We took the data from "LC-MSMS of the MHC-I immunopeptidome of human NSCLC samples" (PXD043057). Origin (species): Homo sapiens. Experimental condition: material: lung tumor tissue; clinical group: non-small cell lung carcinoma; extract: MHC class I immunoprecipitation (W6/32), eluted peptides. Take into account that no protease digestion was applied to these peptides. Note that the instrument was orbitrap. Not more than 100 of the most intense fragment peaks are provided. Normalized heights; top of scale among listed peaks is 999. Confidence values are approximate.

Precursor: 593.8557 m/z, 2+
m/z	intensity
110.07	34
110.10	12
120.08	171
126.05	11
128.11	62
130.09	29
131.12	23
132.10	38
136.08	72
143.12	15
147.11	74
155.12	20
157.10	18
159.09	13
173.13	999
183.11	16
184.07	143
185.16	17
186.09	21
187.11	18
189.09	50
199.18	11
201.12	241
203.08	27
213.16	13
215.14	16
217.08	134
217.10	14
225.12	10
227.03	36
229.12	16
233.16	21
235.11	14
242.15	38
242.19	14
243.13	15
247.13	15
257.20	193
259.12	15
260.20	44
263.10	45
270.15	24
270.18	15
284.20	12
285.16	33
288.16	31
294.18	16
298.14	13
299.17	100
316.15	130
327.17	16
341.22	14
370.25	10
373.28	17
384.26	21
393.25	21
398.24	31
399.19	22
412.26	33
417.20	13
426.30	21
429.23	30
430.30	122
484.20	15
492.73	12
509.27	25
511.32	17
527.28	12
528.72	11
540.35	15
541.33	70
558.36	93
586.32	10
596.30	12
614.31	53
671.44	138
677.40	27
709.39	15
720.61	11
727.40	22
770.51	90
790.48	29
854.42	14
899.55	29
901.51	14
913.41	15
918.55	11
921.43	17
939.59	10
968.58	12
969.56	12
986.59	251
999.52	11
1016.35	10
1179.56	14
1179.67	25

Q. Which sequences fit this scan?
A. TVSEVIQGLLK
Match confidence: very high, 99%

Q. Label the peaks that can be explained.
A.
y1-NH3: 130.09
y1: 147.11
a2: 173.13
b2-H2O: 183.11
internal-VI-CO: 185.16
internal-QG: 186.09
internal-VS: 187.11
internal-SE-CO: 189.09
b2: 201.12
internal-VI: 213.16
internal-SE: 217.08
internal-EV: 229.12
internal-IQ: 242.15
y2-H2O: 242.19
y2: 260.20
b3-H2O: 270.15
internal-GLL: 284.20
b3: 288.16
internal-VSE-H2O: 298.14
internal-IQG: 299.17
internal-VSE: 316.15
internal-VIQ: 341.22
y3: 373.28
b4-H2O: 399.19
internal-IQGL: 412.26
b4: 417.20
internal-SEVI: 429.23
y4: 430.30
y5-NH3: 541.33
y5: 558.36
y6: 671.44
y7: 770.51
y8: 899.55
y9-H2O: 968.58
y9-NH3: 969.56
y9: 986.59
Probable second peptide in the scan: GVLQLGNIVFK/2 at m/z 594.36, with b2 157.10, b3 270.18, y2 294.18, y3 393.25, b4 398.24, b5 511.32, y6 677.40, y7 790.48, y8 918.55